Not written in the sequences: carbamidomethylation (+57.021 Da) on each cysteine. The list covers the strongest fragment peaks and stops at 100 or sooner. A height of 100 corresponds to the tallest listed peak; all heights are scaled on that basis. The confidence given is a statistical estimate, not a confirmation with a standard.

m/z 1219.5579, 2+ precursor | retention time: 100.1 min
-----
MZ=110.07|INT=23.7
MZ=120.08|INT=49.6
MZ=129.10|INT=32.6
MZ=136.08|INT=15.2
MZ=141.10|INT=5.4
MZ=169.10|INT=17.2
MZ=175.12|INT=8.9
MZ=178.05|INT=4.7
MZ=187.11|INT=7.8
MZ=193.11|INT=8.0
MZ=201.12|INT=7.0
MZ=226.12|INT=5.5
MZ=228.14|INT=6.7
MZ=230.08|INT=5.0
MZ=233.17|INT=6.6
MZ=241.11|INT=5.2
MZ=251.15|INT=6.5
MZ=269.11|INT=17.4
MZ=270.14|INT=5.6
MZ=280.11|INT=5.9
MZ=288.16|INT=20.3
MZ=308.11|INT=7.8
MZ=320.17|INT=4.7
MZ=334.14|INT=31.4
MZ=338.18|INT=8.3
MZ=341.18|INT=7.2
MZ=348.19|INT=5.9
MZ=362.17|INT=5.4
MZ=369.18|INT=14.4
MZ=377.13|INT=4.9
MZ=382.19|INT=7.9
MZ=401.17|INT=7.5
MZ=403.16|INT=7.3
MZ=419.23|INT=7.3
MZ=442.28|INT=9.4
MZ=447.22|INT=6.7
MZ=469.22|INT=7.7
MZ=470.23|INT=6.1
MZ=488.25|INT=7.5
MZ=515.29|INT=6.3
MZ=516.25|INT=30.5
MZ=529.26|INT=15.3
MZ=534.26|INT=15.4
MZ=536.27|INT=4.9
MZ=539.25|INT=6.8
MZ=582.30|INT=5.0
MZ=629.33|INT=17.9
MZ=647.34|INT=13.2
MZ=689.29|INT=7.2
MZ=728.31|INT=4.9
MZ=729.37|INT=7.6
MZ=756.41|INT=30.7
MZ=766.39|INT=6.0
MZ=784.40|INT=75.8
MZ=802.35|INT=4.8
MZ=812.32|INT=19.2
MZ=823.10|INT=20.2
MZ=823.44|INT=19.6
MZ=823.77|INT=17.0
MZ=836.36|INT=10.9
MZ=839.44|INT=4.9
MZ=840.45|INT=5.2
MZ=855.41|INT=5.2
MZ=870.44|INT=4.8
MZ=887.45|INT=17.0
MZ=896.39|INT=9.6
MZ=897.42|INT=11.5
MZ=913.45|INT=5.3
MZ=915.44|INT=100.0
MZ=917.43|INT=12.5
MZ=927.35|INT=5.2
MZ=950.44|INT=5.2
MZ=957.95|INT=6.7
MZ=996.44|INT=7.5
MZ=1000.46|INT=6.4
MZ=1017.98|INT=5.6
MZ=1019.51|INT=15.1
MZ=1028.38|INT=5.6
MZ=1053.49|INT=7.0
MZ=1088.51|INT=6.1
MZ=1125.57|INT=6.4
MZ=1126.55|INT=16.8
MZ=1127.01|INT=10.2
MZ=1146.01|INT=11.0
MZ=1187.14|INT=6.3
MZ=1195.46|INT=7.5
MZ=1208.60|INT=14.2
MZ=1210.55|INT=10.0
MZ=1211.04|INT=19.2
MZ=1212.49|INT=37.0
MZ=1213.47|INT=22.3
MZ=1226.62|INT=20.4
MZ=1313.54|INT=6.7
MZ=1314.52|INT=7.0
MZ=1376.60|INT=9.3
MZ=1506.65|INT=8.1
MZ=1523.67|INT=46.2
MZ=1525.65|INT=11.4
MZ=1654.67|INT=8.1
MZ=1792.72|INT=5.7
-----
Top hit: ADFISLHMPLTPSTDKCFNDE (prob. 0.99)
Molecular formula: C106H160N26O36S2; Calculated monoisotopic mass: 2437.0930 Da; Share of listed intensity explained: 60%; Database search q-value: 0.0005; Protein: D-3-phosphoglycerate dehydrogenase (AXG93_1333s1150, A0A176WQX5); Species: Marchantia polymorpha; Precursor neutral mass: 2437.101 Da; Termini: one end was not made by the enzyme; Order taken from the database: A1-F3, P9-L10, P12-S13, K16-C17
Annotation:
immonium H	110.07
immonium F	120.08
internal-IS	201.12
internal-ND	230.08
internal-HM-CO	241.11
internal-LH	251.15
internal-HM	269.11
internal-CF-CO	280.11
internal-CF	308.11
internal-SLH-H2O	320.17
b3	334.14
internal-SLH	338.18
internal-FIS	348.19
y3	377.13
internal-LHM	382.19
internal-PSTD	401.17
a4	419.23
b4	447.22
internal-SLHM	469.22
b5-H2O	516.25
internal-PSTDK	529.26
b5	534.26
b6-H2O	629.33
b6	647.34
internal-PSTDKC	689.29
b7-H2O	766.39
b7	784.40
y6	812.32
a8	887.45
y15^2	896.39
b8-H2O	897.42
b8	915.44
y7	927.35
b17^2	957.95
y17^2	996.44
y8	1028.38
b19^2	1088.51
b10	1125.57
b20^2	1146.01
y10-NH3	1195.46
b11-H2O	1208.60
prec-H2O^2	1210.55
prec-NH3^2	1211.04
y10	1212.49
b11	1226.62
y11	1313.54
y13-NH3	1506.65
y13	1523.67

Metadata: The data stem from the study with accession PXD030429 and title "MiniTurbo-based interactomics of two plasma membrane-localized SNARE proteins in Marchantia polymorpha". The origin of the sample is Marchantia polymorpha. The protease here was trypsin. Note that the data were acquired on Q Exactive with HCD fragmentation.